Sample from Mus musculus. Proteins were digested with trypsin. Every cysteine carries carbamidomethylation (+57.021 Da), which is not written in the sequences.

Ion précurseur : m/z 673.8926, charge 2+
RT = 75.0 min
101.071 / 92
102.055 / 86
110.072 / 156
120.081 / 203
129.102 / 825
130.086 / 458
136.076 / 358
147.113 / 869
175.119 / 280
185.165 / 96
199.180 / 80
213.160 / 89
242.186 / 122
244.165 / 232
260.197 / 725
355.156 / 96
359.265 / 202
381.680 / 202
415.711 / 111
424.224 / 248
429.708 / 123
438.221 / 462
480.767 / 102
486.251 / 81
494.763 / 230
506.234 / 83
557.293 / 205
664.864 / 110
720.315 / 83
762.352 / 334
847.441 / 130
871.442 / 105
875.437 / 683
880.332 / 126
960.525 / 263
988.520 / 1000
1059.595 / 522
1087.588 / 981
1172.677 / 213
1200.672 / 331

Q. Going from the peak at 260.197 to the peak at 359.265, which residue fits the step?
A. Gap of 99.068 observed, consistent with residue mass 99.068 for valine (V).

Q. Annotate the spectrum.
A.
| m/z | ion |
|---|---|
| 147.113 | y1 |
| 260.197 | y2 |
| 359.265 | y3 |
| 506.234 | b4 |
| 762.352 | b6 |
| 381.680 | b6 2+ |
| 875.437 | b7 |
| 438.221 | b7 2+ |
| 988.520 | b8 |
| 494.763 | b8 2+ |
| 1087.588 | b9 |
| 1200.672 | b10 |
| 129.102 | y1-H2O |
| 130.086 | y1-NH3 |
| 242.186 | y2-H2O |
| 429.708 | b7-NH3 2+ |
| 486.251 | b8-NH3 2+ |
| 847.441 | a7 |
| 960.525 | a8 |
| 1059.595 | a9 |
| 1172.677 | a10 |
| 185.165 | int LV-CO |
| 213.160 | int LV |
| 101.071 | immonium Q |
| 136.076 | immonium Y |

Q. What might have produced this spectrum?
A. AYRDQQLLVLK
Confidence in the match: 0.99
Not ruled out: none

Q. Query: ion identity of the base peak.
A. m/z 988.520 = b8; the first 8 residues (AYRDQQLL), charge 1+.

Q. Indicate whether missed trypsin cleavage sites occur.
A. Total missed: 1 (after R3).

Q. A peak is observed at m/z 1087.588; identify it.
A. m/z 1087.588 is identified as b9, representing the first 9 residues (AYRDQQLLV), charge 1+.

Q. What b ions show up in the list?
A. b4, b6, b7, b8, b9 and b10.